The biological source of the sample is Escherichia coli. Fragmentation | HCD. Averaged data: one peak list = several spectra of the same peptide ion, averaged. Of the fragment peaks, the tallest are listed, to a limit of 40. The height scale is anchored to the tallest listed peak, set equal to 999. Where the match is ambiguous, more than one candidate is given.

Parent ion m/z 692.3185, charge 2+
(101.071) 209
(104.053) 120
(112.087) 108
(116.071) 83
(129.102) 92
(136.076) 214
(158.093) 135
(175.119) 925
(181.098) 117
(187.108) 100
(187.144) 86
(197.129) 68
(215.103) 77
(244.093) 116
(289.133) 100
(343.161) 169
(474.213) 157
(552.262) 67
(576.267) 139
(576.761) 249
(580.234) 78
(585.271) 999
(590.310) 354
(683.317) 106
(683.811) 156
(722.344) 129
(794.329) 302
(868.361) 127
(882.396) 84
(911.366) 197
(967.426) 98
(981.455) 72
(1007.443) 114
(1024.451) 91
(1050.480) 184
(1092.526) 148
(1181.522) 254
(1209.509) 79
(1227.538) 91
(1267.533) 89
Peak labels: [(175.12, "y1 +R"), (590.31, "y5"), (794.33, "b7"), (1007.44, "b9 +VN"), (1209.51, "b11 +AM"), (158.09, "y1-NH3"), (289.13, "y2-NH3"), (474.21, "y4-NH3"), (1267.53, "y11-NH3"), (1181.52, "a11"), (683.32, "parent-H2O²⁺"), (683.81, "parent-NH3²⁺"), (101.07, "imm(Q)"), (104.05, "imm(M)"), (112.09, "imm(R-NH3)")]
Suggested sequence: VDQLSNDVNAMR, carrying a sodium ion in place of a proton (+21.982 Da) at an undetermined site
Est. probability: 90%
Protein match: Major outer membrane lipoprotein Lpp (lpp, P69776)
Residues: 41-52